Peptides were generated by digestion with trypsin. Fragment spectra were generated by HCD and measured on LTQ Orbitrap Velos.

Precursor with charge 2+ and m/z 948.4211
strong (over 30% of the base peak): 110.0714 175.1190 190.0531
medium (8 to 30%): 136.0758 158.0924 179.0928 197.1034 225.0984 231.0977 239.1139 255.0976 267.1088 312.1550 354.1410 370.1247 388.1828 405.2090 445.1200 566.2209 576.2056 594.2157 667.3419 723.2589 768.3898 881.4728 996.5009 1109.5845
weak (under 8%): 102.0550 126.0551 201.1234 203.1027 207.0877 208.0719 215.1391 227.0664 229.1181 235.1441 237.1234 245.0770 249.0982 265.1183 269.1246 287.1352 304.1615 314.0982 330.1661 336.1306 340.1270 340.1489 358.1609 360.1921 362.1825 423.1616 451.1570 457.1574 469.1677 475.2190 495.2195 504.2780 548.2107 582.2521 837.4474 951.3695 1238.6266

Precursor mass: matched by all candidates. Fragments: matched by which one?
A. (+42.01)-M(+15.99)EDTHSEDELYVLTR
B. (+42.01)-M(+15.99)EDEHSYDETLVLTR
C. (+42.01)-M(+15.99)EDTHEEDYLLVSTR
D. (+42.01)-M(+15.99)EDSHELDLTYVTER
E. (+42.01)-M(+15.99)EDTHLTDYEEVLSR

D = (+42.01)-M(+15.99)EDSHELDLTYVTER. Number of matched b and y ions: 2 for A, 4 for B, 2 for C, 11 for D and 2 for E.

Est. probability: 99%
Interpreted peaks: {"Imm-E": 102.0550, "Imm-H": 110.0714, "Imm-Y": 136.0758, "y1-NH3": 158.0924, "y1": 175.1190, "b1": 190.0531, "int(SH-CO)": 197.1034, "int(VT)": 201.1234, "int(TE-CO)": 203.1027, "int(SH-H2O)": 207.0877, "int(LT)": 215.1391, "int(SH)": 225.0984, "int(ED-H2O)": 227.0664, "int(LD)": 229.1181, "int(TE)": 231.0977, "int(TY-CO)": 237.1234, "int(HE-CO)": 239.1139, "int(ED)": 245.0770, "int(HE-H2O)": 249.0982, "b2-CH4SO": 255.0976, "int(TY)": 265.1183, "int(HE)": 267.1088, "y2-NH3": 287.1352, "y2": 304.1615, "int(DLT-H2O)": 312.1550, "int(DLT)": 330.1661, "int(SHE-H2O)": 336.1306, "int(DSH)": 340.1270, "int(ELD-H2O)": 340.1489, "int(SHE)": 354.1410, "int(ELD)": 358.1609, "b3-CH4SO": 370.1247, "y3-NH3": 388.1828, "y3": 405.2090, "b4-CH4SO": 457.1574, "int(EDSH)": 469.1677, "int(HELD)": 495.2195, "y4": 504.2780, "b5-CH4SO": 594.2157, "y5": 667.3419, "b6-CH4SO": 723.2589, "y6": 768.3898, "y7": 881.4728, "b8-CH4SO": 951.3695, "y8": 996.5009, "y9": 1109.5845, "y10": 1238.6266}